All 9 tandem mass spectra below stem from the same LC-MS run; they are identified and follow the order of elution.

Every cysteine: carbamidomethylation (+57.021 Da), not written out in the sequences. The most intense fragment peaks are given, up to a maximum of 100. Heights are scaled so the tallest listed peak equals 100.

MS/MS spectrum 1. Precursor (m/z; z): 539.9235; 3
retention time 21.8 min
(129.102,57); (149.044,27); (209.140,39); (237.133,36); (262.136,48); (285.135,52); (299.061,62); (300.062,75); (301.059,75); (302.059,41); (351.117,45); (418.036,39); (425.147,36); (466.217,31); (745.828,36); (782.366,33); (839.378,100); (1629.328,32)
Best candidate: HVATNQQGGQMQYR
Est. probability: 0.90
Calculated monoisotopic mass: 1616.7478 Da
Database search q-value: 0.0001
Order taken from the database: H1-V2, A3-N5, G9-R14
Interpreted peaks: 209.140 is a2 | 237.133 is b2 | 262.136 is b5 2+ | 782.366 is y6 | 839.378 is y7

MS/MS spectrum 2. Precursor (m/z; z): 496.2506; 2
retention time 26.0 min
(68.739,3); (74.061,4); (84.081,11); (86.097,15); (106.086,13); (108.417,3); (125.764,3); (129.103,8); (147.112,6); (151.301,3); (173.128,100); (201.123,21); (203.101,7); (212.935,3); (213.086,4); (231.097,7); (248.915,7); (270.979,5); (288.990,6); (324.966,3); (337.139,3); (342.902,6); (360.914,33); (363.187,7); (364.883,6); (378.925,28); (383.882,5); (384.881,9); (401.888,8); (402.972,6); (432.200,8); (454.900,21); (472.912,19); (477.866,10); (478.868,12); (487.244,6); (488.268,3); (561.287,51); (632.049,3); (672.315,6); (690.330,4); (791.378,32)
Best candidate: SLTEPTSEK
Est. probability: 0.99
Calculated monoisotopic mass: 990.4870 Da
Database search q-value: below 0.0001
Order taken from the database: S1-L2, P5-T6, S7-E8
Interpreted peaks: 74.061 is imm(T) | 84.081 is imm(K-NH3) | 86.097 is imm(L/I) | 129.103 is y1-H2O | 147.112 is y1 | 173.128 is a2 | 201.123 is b2 | 203.101 is int(TE-CO) | 213.086 is int(TE-H2O) | 231.097 is int(TE) | 363.187 is y3 | 487.244 is p-H2O 2+ | 561.287 is y5 | 672.315 is y6-H2O | 690.330 is y6 | 791.378 is y7

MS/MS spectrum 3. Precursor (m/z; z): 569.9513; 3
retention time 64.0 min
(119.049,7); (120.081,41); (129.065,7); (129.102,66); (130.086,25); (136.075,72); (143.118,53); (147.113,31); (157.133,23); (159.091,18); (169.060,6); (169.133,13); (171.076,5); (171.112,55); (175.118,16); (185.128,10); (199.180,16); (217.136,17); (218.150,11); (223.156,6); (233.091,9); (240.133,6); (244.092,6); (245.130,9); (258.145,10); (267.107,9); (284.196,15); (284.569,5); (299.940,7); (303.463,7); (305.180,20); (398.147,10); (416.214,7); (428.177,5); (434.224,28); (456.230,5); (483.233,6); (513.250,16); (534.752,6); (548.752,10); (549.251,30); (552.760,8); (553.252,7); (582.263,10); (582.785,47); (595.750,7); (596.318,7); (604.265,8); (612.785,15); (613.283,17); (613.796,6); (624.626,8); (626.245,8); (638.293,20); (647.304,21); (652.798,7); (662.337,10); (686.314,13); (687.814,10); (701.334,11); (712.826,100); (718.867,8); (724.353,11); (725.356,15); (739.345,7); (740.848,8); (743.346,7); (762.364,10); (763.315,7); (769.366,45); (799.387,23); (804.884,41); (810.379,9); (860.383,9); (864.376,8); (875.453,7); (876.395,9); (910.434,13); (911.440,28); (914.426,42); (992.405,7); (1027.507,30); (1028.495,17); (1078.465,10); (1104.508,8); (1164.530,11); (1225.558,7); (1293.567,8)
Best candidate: VAIMEHLDHIDESAK
Est. probability: 0.99
Calculated monoisotopic mass: 1706.8298 Da
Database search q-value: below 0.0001
Order taken from the database: none
Interpreted peaks: 129.102 is y1-H2O | 130.086 is y1-NH3 | 143.118 is a2 | 147.113 is y1 | 157.133 is int(AI-CO) | 171.112 is b2 | 185.128 is int(AI) | 217.136 is int(IM-CO) | 218.150 is y2 | 245.130 is int(IM) | 267.107 is int(EH) | 284.196 is b3 | 305.180 is y3 | 398.147 is int(MEH) | 416.214 is y4-H2O | 434.224 is y4 | 513.250 is y13 3+ | 549.251 is y5 | 582.785 is y10 2+ | 638.293 is y11-H2O 2+ | 647.304 is y11 2+ | 662.337 is y6 | 712.826 is y12 2+ | 769.366 is y13 2+ | 799.387 is y7 | 804.884 is y14 2+ | 914.426 is y8 | 1027.507 is y9 | 1028.495 is b9-H2O

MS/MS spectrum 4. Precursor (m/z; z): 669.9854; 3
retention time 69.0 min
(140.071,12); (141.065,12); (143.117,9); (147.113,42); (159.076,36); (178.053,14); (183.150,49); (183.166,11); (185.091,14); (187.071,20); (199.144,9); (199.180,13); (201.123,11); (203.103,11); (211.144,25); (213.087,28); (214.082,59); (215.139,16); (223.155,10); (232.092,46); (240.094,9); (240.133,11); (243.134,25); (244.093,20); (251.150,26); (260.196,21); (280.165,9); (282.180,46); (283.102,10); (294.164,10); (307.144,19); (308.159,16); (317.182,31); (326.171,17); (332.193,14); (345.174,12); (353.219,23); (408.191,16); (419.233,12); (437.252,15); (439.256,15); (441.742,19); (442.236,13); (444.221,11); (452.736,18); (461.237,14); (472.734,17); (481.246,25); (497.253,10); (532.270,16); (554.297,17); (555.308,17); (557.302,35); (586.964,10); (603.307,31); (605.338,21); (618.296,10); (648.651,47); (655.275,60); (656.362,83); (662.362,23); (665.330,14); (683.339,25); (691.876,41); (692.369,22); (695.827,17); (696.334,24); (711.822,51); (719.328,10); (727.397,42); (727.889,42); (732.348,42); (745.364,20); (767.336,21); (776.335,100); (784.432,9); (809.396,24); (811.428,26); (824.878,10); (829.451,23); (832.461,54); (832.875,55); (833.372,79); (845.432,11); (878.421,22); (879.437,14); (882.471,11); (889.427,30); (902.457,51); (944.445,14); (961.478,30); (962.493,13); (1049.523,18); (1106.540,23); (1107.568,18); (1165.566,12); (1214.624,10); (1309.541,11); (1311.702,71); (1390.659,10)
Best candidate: DAGM[+15.9949]KVTYDEAKEYMLK
Est. probability: 0.90
Calculated monoisotopic mass: 2006.9329 Da
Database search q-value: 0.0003
Order taken from the database: D1-A2, M4-K5, Y8-E10, Y14-M15
Interpreted peaks: 147.113 is y1 | 159.076 is a2 | 187.071 is b2 | 244.093 is b3 | 260.196 is y2 | 441.742 is y7 2+ | 497.253 is y8-H2O 2+ | 554.297 is y4 | 618.296 is b6 | 648.651 is p-CH4SO 3+ | 665.330 is y5-H2O | 683.339 is y5 | 695.827 is y11 2+ | 696.334 is y11 2+ isotope | 719.328 is b7 | 745.364 is y12 2+ | 811.428 is y6 | 882.471 is y7 | 1390.659 is y11

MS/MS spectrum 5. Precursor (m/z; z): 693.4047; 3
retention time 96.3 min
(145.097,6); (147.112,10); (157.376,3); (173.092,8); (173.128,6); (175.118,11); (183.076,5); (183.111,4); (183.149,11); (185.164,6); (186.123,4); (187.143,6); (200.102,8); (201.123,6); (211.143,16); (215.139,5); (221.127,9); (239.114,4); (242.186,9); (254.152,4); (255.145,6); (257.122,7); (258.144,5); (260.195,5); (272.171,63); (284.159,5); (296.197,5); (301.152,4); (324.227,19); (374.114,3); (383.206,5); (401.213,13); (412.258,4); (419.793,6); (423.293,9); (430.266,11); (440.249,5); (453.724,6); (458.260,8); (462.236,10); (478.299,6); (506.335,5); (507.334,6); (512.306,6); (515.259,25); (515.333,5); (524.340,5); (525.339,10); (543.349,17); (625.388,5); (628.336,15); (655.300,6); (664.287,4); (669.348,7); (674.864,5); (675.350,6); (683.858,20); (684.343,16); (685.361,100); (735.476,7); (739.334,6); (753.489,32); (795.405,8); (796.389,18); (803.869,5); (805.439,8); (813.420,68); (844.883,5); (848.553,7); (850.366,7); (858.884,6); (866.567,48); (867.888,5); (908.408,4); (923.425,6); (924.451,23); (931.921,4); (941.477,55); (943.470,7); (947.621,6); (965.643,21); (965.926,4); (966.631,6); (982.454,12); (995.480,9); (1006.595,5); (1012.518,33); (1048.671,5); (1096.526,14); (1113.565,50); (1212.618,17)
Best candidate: IKTSLPLLVTAQQGLNEPR
Est. probability: 0.99
Calculated monoisotopic mass: 2077.1895 Da
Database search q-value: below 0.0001
Order taken from the database: I1-K2, T3-S4, P6-L7
Interpreted peaks: 145.097 is int(TA-CO) | 173.092 is int(TA) | 173.128 is int(SL-CO) | 175.118 is y1 | 183.111 is int(SL-H2O) | 183.149 is int(LP-CO) | 200.102 is int(AQ) | 201.123 is int(SL) | 211.143 is int(LP) | 242.186 is b2 | 255.145 is y2-NH3 | 257.122 is int(QQ) | 272.171 is y2 | 301.152 is int(TAQ) | 324.227 is int(LPL) | 383.206 is y3-H2O | 401.213 is y3 | 412.258 is b4-H2O | 423.293 is int(PLLV) | 430.266 is b4 | 462.236 is y8-H2O 2+ | 515.259 is y4 | 524.340 is int(PLLVT) | 525.339 is b5-H2O | 543.349 is b5 | 628.336 is y5 | 685.361 is y6 | 735.476 is b7-H2O | 753.489 is b7 | 795.405 is y7-H2O | 796.389 is y7-NH3 | 813.420 is y7 | 848.553 is b8-H2O | 866.567 is b8 | 924.451 is y8-NH3 | 941.477 is y8 | 947.621 is b9-H2O | 965.643 is b9 | 995.480 is y9-NH3 | 1012.518 is y9 | 1048.671 is b10-H2O | 1096.526 is y10-NH3 | 1113.565 is y10 | 1212.618 is y11

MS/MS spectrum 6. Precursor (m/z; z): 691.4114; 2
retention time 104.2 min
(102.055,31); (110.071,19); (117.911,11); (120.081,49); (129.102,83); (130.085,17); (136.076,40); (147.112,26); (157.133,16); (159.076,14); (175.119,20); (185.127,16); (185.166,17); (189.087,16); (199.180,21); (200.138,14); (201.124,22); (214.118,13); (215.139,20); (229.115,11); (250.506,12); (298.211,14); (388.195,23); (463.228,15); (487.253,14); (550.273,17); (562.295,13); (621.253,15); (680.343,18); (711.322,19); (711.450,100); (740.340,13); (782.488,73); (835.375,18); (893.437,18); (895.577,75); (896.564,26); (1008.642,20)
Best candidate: STANLLAPIIVNR
Est. probability: 0.99
Calculated monoisotopic mass: 1380.8089 Da
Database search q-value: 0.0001
Order taken from the database: S1-T2, A3-L5, P8-N12
Interpreted peaks: 175.119 is y1 | 189.087 is b2 | 298.211 is int(LLA) | 487.253 is b5 | 711.450 is y6 | 782.488 is y7 | 895.577 is y8

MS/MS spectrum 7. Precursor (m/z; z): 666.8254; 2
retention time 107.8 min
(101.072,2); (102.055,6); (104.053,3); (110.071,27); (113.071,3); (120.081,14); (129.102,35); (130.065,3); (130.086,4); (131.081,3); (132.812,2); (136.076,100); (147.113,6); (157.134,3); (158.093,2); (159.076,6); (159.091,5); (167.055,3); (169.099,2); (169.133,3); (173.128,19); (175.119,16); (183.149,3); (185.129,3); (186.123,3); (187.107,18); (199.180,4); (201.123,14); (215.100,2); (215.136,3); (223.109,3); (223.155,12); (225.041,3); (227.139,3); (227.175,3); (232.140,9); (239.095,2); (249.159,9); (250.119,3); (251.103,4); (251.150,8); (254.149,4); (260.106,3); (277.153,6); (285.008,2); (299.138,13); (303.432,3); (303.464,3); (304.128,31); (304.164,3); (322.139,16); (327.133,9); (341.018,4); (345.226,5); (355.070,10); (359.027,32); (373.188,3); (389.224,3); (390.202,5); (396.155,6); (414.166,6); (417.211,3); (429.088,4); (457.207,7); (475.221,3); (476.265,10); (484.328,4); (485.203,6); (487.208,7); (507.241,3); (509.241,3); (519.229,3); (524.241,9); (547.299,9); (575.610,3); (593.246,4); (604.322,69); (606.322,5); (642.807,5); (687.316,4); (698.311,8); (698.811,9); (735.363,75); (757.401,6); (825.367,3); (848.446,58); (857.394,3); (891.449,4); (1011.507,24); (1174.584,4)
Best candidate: ASYYLMGAMLGR
Est. probability: 0.99
Calculated monoisotopic mass: 1331.6366 Da
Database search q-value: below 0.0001
Order taken from the database: A1-S2
Interpreted peaks: 104.053 is imm(M) | 131.081 is a2 | 136.076 is imm(Y) | 158.093 is y1-NH3 | 159.076 is b2 | 175.119 is y1 | 223.109 is int(SY-CO) | 232.140 is y2 | 249.159 is int(YL-CO) | 251.103 is int(SY) | 260.106 is int(MGA) | 277.153 is int(YL) | 299.138 is int(YY-CO) | 304.128 is b3-H2O | 322.139 is b3 | 327.133 is int(YY) | 345.226 is y3 | 373.188 is int(LMGA) | 396.155 is int(SYY-H2O) | 414.166 is int(SYY) | 457.207 is a4 | 476.265 is y4 | 485.203 is b4 | 547.299 is y5 | 604.322 is y6 | 735.363 is y7 | 848.446 is y8 | 1011.507 is y9

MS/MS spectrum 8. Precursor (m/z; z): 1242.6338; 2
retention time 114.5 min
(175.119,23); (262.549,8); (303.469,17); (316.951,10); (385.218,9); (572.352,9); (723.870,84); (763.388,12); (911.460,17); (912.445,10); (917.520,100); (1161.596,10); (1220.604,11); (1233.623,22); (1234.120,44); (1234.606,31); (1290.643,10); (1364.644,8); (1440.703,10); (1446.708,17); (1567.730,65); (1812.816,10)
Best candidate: GVIYTEFIDREEDIMTGIVQR
Est. probability: 0.90
Calculated monoisotopic mass: 2483.2366 Da
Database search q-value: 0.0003
Order taken from the database: G1-E6, F7-D9, E12-D13, I14-T16, G17-Q20
Interpreted peaks: 175.119 is y1 | 385.218 is y3-NH3 | 572.352 is y5 | 723.870 is y12 2+ | 911.460 is y15 2+ | 917.520 is y8 | 1161.596 is y10 | 1233.623 is p-H2O 2+ | 1234.120 is p-NH3 2+ | 1290.643 is y11 | 1446.708 is y12 | 1567.730 is b13

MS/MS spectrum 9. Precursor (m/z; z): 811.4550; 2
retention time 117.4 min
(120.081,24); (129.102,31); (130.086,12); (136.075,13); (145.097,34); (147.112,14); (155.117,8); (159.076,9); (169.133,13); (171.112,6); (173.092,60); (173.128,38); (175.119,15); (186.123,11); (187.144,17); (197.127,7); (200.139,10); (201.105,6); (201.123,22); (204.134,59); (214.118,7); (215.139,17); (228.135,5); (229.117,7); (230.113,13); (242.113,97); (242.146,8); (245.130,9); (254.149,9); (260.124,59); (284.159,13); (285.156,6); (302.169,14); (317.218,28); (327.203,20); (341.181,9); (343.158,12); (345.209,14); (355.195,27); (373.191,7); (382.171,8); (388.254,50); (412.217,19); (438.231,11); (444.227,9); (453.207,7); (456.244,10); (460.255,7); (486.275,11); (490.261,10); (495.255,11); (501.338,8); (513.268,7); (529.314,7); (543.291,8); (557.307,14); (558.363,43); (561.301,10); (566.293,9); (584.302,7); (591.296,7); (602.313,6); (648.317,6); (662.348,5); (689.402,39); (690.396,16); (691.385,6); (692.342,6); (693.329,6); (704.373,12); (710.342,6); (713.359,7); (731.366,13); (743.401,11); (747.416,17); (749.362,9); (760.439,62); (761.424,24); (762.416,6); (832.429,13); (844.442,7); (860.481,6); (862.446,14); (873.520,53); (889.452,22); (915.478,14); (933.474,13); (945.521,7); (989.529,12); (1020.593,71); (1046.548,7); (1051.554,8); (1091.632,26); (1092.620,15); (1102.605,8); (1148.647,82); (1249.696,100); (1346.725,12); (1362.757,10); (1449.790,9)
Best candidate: TASITGAFLAMGIAIGK
Est. probability: 0.99
Calculated monoisotopic mass: 1620.8909 Da
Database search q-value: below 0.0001
Order taken from the database: T1-A2
Interpreted peaks: 120.081 is imm(F) | 129.102 is y1-H2O | 130.086 is y1-NH3 | 145.097 is a2 | 147.112 is y1 | 159.076 is int(AS) | 171.112 is int(GI) | 173.092 is b2 | 173.128 is int(SI-CO) | 186.123 is y2-H2O | 187.144 is int(IT-CO) | 197.127 is int(IT-H2O) | 201.123 is int(SI) | 204.134 is y2 | 215.139 is int(IT) | 230.113 is int(TGA) | 242.113 is b3-H2O | 260.124 is b3 | 284.159 is int(SIT-H2O) | 302.169 is int(SIT) | 317.218 is y3 | 355.195 is b4-H2O | 373.191 is int(LAMG) | 388.254 is y4 | 456.244 is b5-H2O | 501.338 is y5 | 513.268 is b6-H2O | 558.363 is y6 | 584.302 is b7-H2O | 602.313 is b7 | 689.402 is y7 | 731.366 is b8-H2O | 760.439 is y8 | 873.520 is y9 | 1020.593 is y10 | 1091.632 is y11 | 1148.647 is y12 | 1249.696 is y13

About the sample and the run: Sample origin: Bacillus atrophaeus ATCC 9372. Sample conditions: strain: ATCC 9372; material: spores; extract: SDS-PAGE single band, trypsin digest. Protease used: trypsin. Which instrument? Q Exactive HF.